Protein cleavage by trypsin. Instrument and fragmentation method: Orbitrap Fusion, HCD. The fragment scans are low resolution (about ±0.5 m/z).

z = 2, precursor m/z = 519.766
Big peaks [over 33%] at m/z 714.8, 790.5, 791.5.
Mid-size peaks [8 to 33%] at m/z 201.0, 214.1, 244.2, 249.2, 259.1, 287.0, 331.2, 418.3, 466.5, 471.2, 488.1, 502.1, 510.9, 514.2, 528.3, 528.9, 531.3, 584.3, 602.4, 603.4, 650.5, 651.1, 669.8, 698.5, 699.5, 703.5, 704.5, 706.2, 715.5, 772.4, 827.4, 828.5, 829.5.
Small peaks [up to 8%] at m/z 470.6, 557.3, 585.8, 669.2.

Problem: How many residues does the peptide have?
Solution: Peptide length = 10 residues.

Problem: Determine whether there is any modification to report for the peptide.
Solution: Yes, the peptide is modified: oxidation on M2.

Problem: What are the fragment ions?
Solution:
- 418.3: y4
- 531.3: y5
- 602.4: y6
- 703.5: y7
- 790.5: y8
- 249.2: b2
- 510.9: prec-H2O++
- 603.4: y6 M+1
- 704.5: y7 M+1
- 791.5: y8 M+1

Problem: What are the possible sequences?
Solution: TM[+15.9949]STALAATR [99%]

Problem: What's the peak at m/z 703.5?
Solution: The peak at m/z 703.5 is assigned to y7, which represents the last 7 residues (TALAATR), charge 1+.